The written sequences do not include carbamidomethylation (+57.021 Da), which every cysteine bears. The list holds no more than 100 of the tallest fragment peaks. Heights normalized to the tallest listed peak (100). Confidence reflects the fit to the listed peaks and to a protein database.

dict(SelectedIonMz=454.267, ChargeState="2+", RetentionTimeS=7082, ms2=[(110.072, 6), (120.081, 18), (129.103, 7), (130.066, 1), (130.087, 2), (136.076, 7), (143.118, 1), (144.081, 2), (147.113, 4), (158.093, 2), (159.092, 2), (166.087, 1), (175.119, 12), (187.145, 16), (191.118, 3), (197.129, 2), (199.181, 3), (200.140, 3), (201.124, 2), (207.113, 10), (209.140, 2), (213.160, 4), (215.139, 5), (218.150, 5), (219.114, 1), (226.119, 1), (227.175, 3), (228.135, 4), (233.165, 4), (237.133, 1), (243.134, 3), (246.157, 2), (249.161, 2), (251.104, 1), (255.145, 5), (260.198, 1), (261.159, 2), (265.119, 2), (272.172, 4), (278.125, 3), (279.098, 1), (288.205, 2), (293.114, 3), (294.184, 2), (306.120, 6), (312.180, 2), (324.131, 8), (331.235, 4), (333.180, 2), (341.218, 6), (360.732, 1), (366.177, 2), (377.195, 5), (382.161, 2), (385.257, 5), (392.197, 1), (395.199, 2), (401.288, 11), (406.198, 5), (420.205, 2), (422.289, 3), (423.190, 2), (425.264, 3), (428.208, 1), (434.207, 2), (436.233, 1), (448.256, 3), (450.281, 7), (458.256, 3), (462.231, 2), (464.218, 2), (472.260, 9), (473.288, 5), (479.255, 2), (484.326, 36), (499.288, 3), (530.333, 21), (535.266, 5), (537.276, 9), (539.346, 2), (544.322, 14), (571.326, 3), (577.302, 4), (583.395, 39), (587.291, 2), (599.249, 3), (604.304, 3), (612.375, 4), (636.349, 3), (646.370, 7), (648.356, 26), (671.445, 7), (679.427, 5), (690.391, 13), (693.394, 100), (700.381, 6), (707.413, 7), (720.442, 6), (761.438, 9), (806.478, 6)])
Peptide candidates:
1) TLYELLR | 99%
Modifications: none | Formula: C42H70N10O12 | Intensity explained: 31% | Bonds covered: 6 of 6 | Residues whose order the peaks leave open: none
Identified fragments: 136.076 imm(Y), 158.093 y1-NH3, 175.119 y1, 187.145 a2, 197.129 b2-H2O, 215.139 b2, 288.205 y2, 401.288 y3, 406.198 LYE internal, 530.333 y4, 693.394 y5, 806.478 y6

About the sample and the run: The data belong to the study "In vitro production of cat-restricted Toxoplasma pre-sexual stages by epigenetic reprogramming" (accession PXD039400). Species in the dataset: Homo sapiens and Toxoplasma gondii RH. Sample details: strain: RH AP2XII-1 mAID / AP2XI-2 mAID; material: infected human foreskin fibroblast cells; genotype: AP2XII-1 and AP2XI-2 conditional double knockdown (auxin-inducible degron); treatment: indole-3-acetic acid (AP2 depletion); time: 48 h; medium: DMEM with 10% fetal bovine serum. Digest: trypsin. Acquired on Q Exactive HF.